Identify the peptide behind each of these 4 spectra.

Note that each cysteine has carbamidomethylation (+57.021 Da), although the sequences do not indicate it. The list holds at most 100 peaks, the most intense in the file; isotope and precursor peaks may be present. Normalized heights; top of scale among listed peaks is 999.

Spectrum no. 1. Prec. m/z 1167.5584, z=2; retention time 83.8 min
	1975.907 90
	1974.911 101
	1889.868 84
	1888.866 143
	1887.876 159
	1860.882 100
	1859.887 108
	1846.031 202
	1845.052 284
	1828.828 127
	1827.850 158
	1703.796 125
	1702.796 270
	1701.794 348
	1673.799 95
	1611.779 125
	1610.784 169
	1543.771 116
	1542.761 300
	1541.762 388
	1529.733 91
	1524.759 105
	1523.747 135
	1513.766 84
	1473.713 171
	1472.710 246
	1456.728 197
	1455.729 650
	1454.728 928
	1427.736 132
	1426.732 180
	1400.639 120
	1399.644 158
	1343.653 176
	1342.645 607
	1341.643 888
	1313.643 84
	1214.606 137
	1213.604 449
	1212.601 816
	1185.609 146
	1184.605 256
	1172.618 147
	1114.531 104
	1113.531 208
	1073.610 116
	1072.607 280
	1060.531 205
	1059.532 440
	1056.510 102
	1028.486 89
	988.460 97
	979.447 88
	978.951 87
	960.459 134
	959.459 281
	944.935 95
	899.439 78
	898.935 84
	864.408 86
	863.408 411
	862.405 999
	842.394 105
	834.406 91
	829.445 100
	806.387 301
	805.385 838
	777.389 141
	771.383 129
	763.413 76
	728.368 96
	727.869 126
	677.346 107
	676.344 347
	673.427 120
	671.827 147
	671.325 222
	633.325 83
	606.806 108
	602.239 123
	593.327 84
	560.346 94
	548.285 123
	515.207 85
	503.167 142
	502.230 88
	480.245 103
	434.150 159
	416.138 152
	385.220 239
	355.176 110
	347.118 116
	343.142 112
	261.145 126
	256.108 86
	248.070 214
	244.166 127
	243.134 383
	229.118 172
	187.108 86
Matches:
#1 RLDYQEGPPGVEISCWSVEL (almost certain)
Modifications: only the fixed ones | Molecular formula: C103H156N26O34S | Error: +1.0 ppm | Species: Homo sapiens
Assignments: 187.108 -> int(SV); 229.118 -> int(LD); 243.134 -> y2-H2O; 248.070 -> int(SC); 261.145 -> y2; 347.118 -> int(CW); 385.220 -> b3; 416.138 -> int(SCW-H2O); 434.150 -> int(SCW); 480.245 -> int(PPGVE); 502.230 -> int(WSVE); 548.285 -> b4; 593.327 -> int(PPGVEI); 606.806 -> b11++; 633.325 -> y5; 671.325 -> b12++; 671.827 -> b12++ isotope; 676.344 -> b5; 677.346 -> b5 isotope; 727.869 -> b13++; 728.368 -> b13++ isotope; 771.383 -> b14++; 777.389 -> a6; 805.385 -> b6; 806.387 -> b6 isotope; 834.406 -> a7; 842.394 -> b15-H2O++; 862.405 -> b7; 863.408 -> b7 isotope; 864.408 -> b7 2nd isotope; 959.459 -> b8; 960.459 -> b8 isotope; 978.951 -> b17-H2O++; 979.447 -> b17-H2O++ isotope; 1028.486 -> b18-H2O++; 1056.510 -> b9; 1113.531 -> b10; 1114.531 -> b10 isotope; 1184.605 -> a11; 1185.609 -> a11 isotope; 1212.601 -> b11; 1213.604 -> b11 isotope; 1214.606 -> b11 2nd isotope; 1313.643 -> a12; 1341.643 -> b12; 1342.645 -> b12 isotope; 1343.653 -> b12 2nd isotope; 1426.732 -> a13; 1427.736 -> a13 isotope; 1454.728 -> b13; 1455.729 -> b13 isotope; 1456.728 -> b13 2nd isotope; 1472.710 -> y13; 1473.713 -> y13 isotope; 1513.766 -> a14; 1523.747 -> b14-H2O; 1524.759 -> b14-H2O isotope; 1529.733 -> y14; 1541.762 -> b14; 1542.761 -> b14 isotope; 1543.771 -> b14 2nd isotope; 1673.799 -> a15; 1701.794 -> b15; 1702.796 -> b15 isotope; 1703.796 -> b15 2nd isotope; 1859.887 -> a16; 1860.882 -> a16 isotope; 1887.876 -> b16; 1888.866 -> b16 isotope; 1889.868 -> b16 2nd isotope; 1974.911 -> b17; 1975.907 -> b17 isotope

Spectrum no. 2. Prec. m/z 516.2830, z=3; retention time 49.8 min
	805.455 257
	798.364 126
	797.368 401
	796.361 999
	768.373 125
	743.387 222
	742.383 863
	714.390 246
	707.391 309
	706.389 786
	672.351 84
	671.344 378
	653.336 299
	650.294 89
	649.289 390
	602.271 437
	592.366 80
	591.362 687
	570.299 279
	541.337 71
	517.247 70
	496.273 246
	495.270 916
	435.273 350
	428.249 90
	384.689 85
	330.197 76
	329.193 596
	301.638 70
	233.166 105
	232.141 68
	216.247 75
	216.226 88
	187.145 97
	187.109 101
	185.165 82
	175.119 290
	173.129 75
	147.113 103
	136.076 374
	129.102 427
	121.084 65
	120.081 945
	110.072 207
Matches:
#1 RQAVDTAVDGVFIR (almost certain)
Modifications: none | Molecular formula: C67H111N21O21 | Error: +0.5 ppm | Species: Homo sapiens
Assignments: 120.081 -> imm(F); 121.084 -> imm(F) isotope; 175.119 -> y1; 435.273 -> y3; 570.299 -> b5; 591.362 -> y5; 592.366 -> y5 isotope; 653.336 -> b6-H2O; 671.344 -> b6; 672.351 -> b6 isotope; 706.389 -> y6; 707.391 -> y6 isotope; 714.390 -> a7; 742.383 -> b7; 743.387 -> b7 isotope; 805.455 -> y7

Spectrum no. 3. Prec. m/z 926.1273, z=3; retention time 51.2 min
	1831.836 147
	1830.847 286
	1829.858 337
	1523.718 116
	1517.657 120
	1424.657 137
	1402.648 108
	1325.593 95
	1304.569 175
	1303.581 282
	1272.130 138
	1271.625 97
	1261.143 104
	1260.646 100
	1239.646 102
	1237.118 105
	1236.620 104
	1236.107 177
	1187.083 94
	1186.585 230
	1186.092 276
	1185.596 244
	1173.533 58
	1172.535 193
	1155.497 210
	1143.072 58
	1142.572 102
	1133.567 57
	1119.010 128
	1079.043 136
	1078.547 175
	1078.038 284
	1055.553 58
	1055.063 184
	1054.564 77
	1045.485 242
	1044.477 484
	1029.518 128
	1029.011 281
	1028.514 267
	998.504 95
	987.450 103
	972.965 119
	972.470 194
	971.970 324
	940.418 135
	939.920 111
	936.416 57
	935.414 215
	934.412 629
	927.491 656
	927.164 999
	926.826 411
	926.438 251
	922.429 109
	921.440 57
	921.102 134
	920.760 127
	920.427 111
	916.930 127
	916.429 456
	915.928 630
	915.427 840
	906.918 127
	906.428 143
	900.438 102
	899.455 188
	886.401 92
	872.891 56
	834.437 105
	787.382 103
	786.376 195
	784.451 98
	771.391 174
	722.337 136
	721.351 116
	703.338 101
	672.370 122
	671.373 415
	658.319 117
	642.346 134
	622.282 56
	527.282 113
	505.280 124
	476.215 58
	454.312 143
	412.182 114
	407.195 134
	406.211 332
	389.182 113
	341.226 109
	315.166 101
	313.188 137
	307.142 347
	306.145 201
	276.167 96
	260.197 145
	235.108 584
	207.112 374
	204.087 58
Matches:
#1 YAATSQVLLPSKDVMQGTDEHVVCK (almost certain)
Modifications: only the fixed ones | Molecular formula: C119H194N32O40S2 | Error: +1.1 ppm | Species: Homo sapiens
Assignments: 207.112 -> a2; 235.108 -> b2; 306.145 -> b3; 307.142 -> y2; 313.188 -> int(PSK); 315.166 -> int(SQV); 389.182 -> b4-H2O; 406.211 -> y3; 407.195 -> b4; 476.215 -> b5-H2O; 505.280 -> y4; 527.282 -> int(PSKDV); 622.282 -> b6; 642.346 -> y5; 658.319 -> int(PSKDVM); 703.338 -> b7-H2O; 721.351 -> b7; 771.391 -> y6; 834.437 -> b8; 886.401 -> y7; 906.428 -> y16-H2O++; 906.918 -> y16-NH3++; 915.427 -> y16++; 915.928 -> y16++ isotope; 916.429 -> y16++ 2nd isotope; 916.930 -> y16++ 3rd isotope; 971.970 -> y17++; 972.470 -> y17++ isotope; 972.965 -> y17++ 2nd isotope; 987.450 -> y8; 1028.514 -> y18++; 1029.011 -> y18++ isotope; 1029.518 -> y18++ 2nd isotope; 1044.477 -> y9; 1045.485 -> y9 isotope; 1078.038 -> y19++; 1078.547 -> y19++ isotope; 1079.043 -> y19++ 2nd isotope; 1133.567 -> y20-NH3++; 1155.497 -> y10-NH3; 1172.535 -> y10; 1173.533 -> y10 isotope; 1185.596 -> y21++; 1186.092 -> y21++ isotope; 1186.585 -> y21++ 2nd isotope; 1187.083 -> y21++ 3rd isotope; 1236.107 -> y22++; 1271.625 -> y23++; 1272.130 -> y23++ isotope; 1303.581 -> y11; 1402.648 -> y12; 1517.657 -> y13; 1829.858 -> y16; 1830.847 -> y16 isotope; 1831.836 -> y16 2nd isotope
Looks chimeric with: ALRLPPTTTCQQQKEELLPAQDIK [z=3] - 260.197 -> y2; 341.226 -> b3; 454.312 -> b4; 671.373 -> y6; 784.451 -> y7; 1239.646 -> b11

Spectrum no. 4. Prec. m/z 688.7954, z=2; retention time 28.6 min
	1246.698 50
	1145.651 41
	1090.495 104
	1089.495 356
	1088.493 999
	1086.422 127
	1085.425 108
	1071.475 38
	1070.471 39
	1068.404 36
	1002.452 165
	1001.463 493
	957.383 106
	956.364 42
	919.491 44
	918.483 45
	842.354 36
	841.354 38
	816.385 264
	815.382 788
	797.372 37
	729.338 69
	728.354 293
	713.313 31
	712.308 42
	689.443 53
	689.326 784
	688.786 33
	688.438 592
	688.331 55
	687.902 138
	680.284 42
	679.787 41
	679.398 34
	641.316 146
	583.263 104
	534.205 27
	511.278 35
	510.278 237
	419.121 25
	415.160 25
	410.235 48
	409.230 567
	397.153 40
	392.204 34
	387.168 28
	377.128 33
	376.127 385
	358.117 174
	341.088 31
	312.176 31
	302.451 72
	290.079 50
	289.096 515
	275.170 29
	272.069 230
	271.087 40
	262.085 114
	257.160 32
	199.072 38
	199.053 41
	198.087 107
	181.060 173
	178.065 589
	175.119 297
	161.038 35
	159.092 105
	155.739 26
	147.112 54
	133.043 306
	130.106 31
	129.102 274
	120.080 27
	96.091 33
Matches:
#1 CQSWSSMTPHR (almost certain)
Modifications: only the fixed ones | Molecular formula: C56H85N19O18S2 | Error: +0.1 ppm
Assignments: 133.043 -> a1; 159.092 -> imm(W); 175.119 -> y1; 271.087 -> b2-H2O; 272.069 -> b2-NH3; 289.096 -> b2; 312.176 -> y2; 358.117 -> b3-H2O; 376.127 -> b3; 377.128 -> b3 isotope; 392.204 -> y3-NH3; 409.230 -> y3; 410.235 -> y3 isotope; 510.278 -> y4; 511.278 -> y4 isotope; 641.316 -> y5; 679.787 -> precursor-H2O++; 680.284 -> precursor-NH3++; 728.354 -> y6; 797.372 -> y7-H2O; 815.382 -> y7; 816.385 -> y7 isotope; 1001.463 -> y8; 1088.493 -> y9; 1089.495 -> y9 isotope; 1090.495 -> y9 2nd isotope
Looks chimeric with: CEEDEEFTCR [z=2] - 290.079 -> b2; 419.121 -> b3; 583.263 -> y4; 712.308 -> y5; 841.354 -> y6; 1085.425 -> y8

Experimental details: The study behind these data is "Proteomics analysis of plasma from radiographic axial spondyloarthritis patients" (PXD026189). Derived from Homo sapiens. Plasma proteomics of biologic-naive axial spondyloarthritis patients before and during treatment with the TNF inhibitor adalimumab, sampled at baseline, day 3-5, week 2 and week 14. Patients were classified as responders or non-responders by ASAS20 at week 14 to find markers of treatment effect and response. Cleavage enzyme: trypsin. Analysis was carried out on Q Exactive HF.